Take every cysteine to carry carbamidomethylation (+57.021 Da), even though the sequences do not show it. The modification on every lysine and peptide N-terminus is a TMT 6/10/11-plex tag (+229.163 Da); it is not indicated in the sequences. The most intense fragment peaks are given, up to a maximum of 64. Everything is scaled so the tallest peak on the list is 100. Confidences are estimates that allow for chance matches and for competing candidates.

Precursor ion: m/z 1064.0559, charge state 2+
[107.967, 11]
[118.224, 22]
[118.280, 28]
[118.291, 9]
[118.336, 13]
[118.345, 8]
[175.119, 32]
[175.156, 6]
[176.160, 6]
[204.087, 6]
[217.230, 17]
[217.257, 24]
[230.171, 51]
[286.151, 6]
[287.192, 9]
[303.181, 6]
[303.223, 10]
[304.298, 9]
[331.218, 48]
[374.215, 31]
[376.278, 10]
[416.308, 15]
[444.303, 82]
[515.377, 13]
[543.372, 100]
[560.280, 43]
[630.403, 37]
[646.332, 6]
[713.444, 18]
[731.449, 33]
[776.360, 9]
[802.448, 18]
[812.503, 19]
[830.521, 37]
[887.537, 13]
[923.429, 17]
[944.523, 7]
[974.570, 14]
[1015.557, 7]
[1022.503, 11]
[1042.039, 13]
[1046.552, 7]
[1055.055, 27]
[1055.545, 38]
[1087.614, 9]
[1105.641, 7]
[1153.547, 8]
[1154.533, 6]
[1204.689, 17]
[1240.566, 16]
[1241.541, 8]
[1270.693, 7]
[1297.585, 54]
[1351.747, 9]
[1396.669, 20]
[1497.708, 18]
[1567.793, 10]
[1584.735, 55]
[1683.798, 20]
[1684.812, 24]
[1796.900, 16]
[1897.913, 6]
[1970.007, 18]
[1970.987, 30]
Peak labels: 175.12 y1 +R | 303.18 y2 +Q | 374.22 y3 +A | 560.28 y5 +GE | 776.36 y7 +SE | 923.43 y8 +F | 1022.50 y9 +V | 1153.55 y10 +M | 1240.57 y11 +S | 1297.59 y12 +G | 1396.67 y13 +V | 1497.71 y14 +T | 1584.74 y15 +S | 1683.80 y16 +V | 1796.90 y17 +L | 331.22 b1 +T | 444.30 b2 +L | 543.37 b3 +V | 630.40 b4 +S | 731.45 b5 +T | 830.52 b6 +V | 887.54 b7 +G | 974.57 b8 +S | 1204.69 b10 +MV | 1351.75 b11 +F | 1567.79 b13 +SE | 286.15 y2-NH3 | 713.44 b5-H2O | 812.50 b6-H2O | 1087.61 b9-H2O | 303.22 a1 | 416.31 a2 | 515.38 a3 | 1055.06 parent-H2O 2+ | 1055.55 parent-NH3 2+ | 230.17 intact tag | 1684.81 y16 isotope
Possible identities:
* TLVSTVGSMVFSEGEAQR, high, 99%
Modifications: only the fixed ones; Intensity explained: 76%; Taxon: Rattus norvegicus; Residues whose order the peaks leave open: S12-E13, G14-E15

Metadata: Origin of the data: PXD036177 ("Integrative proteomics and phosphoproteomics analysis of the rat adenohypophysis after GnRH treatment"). Species: Rattus norvegicus. Experimental condition: material: adenohypophysis; multiplexed conditions: negative control and GnRH (gonadorelin) treated. Digestion was done with trypsin. The peptide ions were fragmented by HCD; the mass spectrometer was Q Exactive HF.